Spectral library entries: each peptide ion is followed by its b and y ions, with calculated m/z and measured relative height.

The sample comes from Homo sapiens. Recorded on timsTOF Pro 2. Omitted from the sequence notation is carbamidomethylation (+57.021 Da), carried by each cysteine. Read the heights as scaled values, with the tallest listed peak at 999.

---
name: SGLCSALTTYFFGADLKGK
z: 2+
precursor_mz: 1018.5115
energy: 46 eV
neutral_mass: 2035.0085
mz_values: [445.313, 560.340, 576.245, 631.377, 688.399, 689.329, 790.376, 891.424, 1145.599, 1246.647, 1347.694]
intensity_values: [555, 999, 428, 349, 507, 579, 547, 611, 325, 452, 872]
assignment: ["y4", "y5", "b6", "y6", "y7", "b7", "b8", "b9", "y10", "y11", "y12"]

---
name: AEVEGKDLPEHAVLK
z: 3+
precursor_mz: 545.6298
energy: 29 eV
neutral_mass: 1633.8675
mz_values: [201.087, 260.197, 284.184, 300.155, 359.265, 365.174, 397.232, 421.716, 429.198, 430.302, 453.774, 470.243, 486.219, 511.287, 567.361, 575.335, 603.293, 603.846, 614.314, 638.812, 668.367, 688.346, 696.404, 717.901, 729.341, 744.888, 782.422, 793.457, 842.425, 906.541, 1021.568, 1068.521, 1149.663, 1205.580, 1206.684, 1276.617, 1335.727]
intensity_values: [202, 109, 112, 196, 51, 106, 685, 64, 253, 250, 374, 133, 86, 202, 413, 160, 247, 731, 102, 371, 777, 231, 377, 999, 459, 74, 289, 698, 241, 226, 333, 192, 35, 100, 53, 35, 37]
assignment: ["b2", "y2", "y5++", "b3", "y3", "b7++", "y7++", "b8++", "b4", "y4", "y8++", "b9++", "b5", "y9++", "y5", "y10++", "b11++", "y11++", "b6", "b12++", "y12++", "b13++", "y6", "y13++", "b7", "b14++", "y14++", "y7", "b8", "y8", "y9", "b10", "y10", "b11", "y11", "b12", "y12"]

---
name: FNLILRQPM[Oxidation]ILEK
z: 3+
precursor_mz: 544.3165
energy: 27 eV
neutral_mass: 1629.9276
mz_values: [375.203, 389.239, 443.269, 515.789, 572.331, 628.873, 685.415, 742.437, 742.918]
intensity_values: [558, 552, 478, 741, 576, 502, 999, 938, 674]
assignment: ["b3", "y3", "b7++", "y8++", "y9++", "y10++", "y11++", "y12++", "b12++"]